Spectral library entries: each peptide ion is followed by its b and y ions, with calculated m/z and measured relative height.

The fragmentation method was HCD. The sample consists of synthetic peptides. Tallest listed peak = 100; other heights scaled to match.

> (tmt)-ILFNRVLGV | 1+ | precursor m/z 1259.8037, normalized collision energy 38
343.254=100 [b1]
456.338=94 [b2]
543.361=12 [y5]
603.407=51 [b3]
657.404=10 [y6]
717.450=30 [b4]
804.473=7 [y7]
873.551=37 [b5]
917.557=8 [y8]
972.619=6 [b6]
1085.703=8 [b7]
1142.725=8 [b8]

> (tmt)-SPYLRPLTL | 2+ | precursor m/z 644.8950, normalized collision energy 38
132.102=4 [y1]
233.150=25 [y2]
317.202=100 [b1]
414.255=2 [b2]
423.755=64 [b5 2+]
443.286=20 [y4]
472.282=4 [b6 2+]
486.797=3 [y8 2+]
528.824=12 [b7 2+]
577.318=57 [b3]
579.348=19 [b8 2+]
599.388=6 [y5]
690.402=26 [b4]
712.472=9 [y6]
846.503=4 [b5]
875.535=6 [y7]
972.588=81 [y8]

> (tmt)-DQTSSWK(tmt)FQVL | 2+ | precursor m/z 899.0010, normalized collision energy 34
132.102=3 [y1]
231.170=5 [y2]
345.197=47 [b1]
473.256=21 [b2]
574.303=14 [b3]
646.356=53 [b7 2+]
661.335=15 [b4]
719.890=37 [b8 2+]
748.367=13 [b5]
783.919=100 [b9 2+]
833.454=35 [b10 2+]
863.555=14 [y5]
934.447=10 [b6]
1049.635=6 [y6]
1223.699=8 [y8]
1291.705=2 [b7]
1324.746=5 [y9]
1452.805=6 [y10]

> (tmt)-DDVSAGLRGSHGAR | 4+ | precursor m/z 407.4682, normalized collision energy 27
175.119=6 [y1]
220.622=3 [y4 2+]
246.156=1 [y2]
303.178=17 [y3]
304.170=5 [y9 3+]
327.849=12 [y10 3+]
345.197=6 [b1]
356.860=25 [y11 3+]
370.699=2 [y7 2+]
389.883=2 [y12 3+]
427.241=6 [y8 2+]
440.236=2 [y4]
442.232=2 [b11 3+]
455.752=82 [y9 2+]
460.224=94 [b2]
491.270=85 [y10 2+]
527.268=1 [y5]
534.786=100 [y11 2+]
550.799=1 [b9 2+]
559.292=37 [b3]
584.290=3 [y6]
594.315=11 [b10 2+]
641.834=1 [y13 2+]
646.325=11 [b4]

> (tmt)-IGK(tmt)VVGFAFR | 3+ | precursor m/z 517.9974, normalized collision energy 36
175.119=77 [y1]
322.187=5 [y2]
343.254=20 [b1]
379.270=17 [b3 2+]
393.224=6 [y3]
400.276=4 [b2]
428.805=34 [b4 2+]
478.339=31 [b5 2+]
506.850=57 [b6 2+]
540.293=3 [y4]
576.858=3 [y8 2+]
580.384=89 [b7 2+]
597.314=22 [y5]
605.369=57 [y9 2+]
615.902=100 [b8 2+]
689.437=30 [b9 2+]
696.383=17 [y6]
795.451=15 [y7]
856.602=2 [b4]
1209.731=2 [y9]

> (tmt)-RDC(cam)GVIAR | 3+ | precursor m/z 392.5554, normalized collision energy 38
175.119=100 [y1]
193.639=11 [b1 2+]
246.156=28 [y2]
251.153=11 [b2 2+]
359.240=56 [y3]
359.679=22 [b4 2+]
409.213=50 [b5 2+]
458.309=14 [y4]
465.755=22 [b6 2+]
515.330=21 [y5]
675.361=13 [y6]
790.388=9 [y7]

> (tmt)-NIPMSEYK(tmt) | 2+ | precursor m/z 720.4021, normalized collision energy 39
344.213=100 [b1]
376.276=28 [y1]
457.297=39 [b2]
492.257=3 [y6 2+]
539.339=17 [y2]
554.350=2 [b3]
668.382=6 [y3]
685.390=4 [b4]
755.414=13 [y4]
886.454=4 [y5]
901.465=4 [b6]
983.507=37 [y6]
1096.591=2 [y7]

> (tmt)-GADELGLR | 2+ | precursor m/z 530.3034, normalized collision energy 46
175.119=81 [y1]
287.192=13 [b1]
288.203=6 [y2]
345.224=9 [y3]
358.229=12 [b2]
458.309=30 [y4]
473.256=100 [b3]
587.351=35 [y5]
602.298=81 [b4]
702.378=4 [y6]
715.382=14 [b5]
772.404=22 [b6]
773.415=10 [y7]

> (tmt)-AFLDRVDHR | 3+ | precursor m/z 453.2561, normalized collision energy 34
175.119=23 [y1]
301.207=3 [b1]
312.178=63 [y2]
341.691=6 [y5 2+]
416.748=7 [b5 2+]
427.205=2 [y3]
448.276=7 [b2]
466.282=2 [b6 2+]
523.795=100 [b7 2+]
526.273=2 [y4]
561.360=4 [b3]
592.325=9 [b8 2+]
676.387=8 [b4]

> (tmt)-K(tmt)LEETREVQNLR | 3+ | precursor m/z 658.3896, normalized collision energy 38
175.119=80 [y1]
288.203=15 [y2]
294.218=6 [b1 2+]
350.760=4 [b2 2+]
402.246=4 [y3]
415.281=11 [b3 2+]
479.802=10 [b4 2+]
508.286=100 [y8 2+]
530.326=7 [b5 2+]
572.807=26 [y9 2+]
587.428=7 [b1]
608.377=7 [b6 2+]
629.373=17 [y5]
672.898=8 [b7 2+]
693.870=5 [y11 2+]
722.432=4 [b8 2+]
758.416=13 [y6]
786.461=7 [b9 2+]
829.555=17 [b3]
843.483=32 [b10 2+]
900.025=49 [b11 2+]
958.597=20 [b4]

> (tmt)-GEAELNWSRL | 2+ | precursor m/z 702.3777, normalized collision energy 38
132.102=2 [y1]
287.192=18 [b1]
288.203=9 [y2]
375.235=12 [y3]
416.234=45 [b2]
487.271=25 [b3]
561.314=10 [y4]
616.314=100 [b4]
636.830=49 [b9 2+]
675.357=22 [y5]
729.398=50 [b5]
788.441=29 [y6]
843.441=96 [b6]
917.484=6 [y7]
988.521=22 [y8]
1029.520=10 [b7]
1116.552=8 [b8]
1117.564=11 [y9]